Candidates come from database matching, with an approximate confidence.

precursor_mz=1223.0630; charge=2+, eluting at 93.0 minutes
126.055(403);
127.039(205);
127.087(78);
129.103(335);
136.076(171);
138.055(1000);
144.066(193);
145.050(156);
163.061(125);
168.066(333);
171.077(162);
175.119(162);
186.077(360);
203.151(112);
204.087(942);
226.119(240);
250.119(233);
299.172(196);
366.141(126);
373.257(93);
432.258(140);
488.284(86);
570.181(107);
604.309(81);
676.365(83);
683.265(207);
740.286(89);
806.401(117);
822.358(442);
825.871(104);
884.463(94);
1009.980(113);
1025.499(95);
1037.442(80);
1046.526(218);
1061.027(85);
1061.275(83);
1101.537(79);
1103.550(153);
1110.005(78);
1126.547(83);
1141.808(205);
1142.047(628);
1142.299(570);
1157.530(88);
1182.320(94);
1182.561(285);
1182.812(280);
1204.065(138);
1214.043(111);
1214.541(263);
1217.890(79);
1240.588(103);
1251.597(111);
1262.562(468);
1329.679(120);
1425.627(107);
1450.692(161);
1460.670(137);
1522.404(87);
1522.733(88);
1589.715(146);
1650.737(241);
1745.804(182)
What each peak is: no assignments
Top hit: unknown

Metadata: The biological material was derived from Bombyx mori. The sample: extract: HILIC glycopeptide enrichment, trypsin in-solution digest. Proteolysis was carried out with trypsin. Measured on Q Exactive HF (HCD).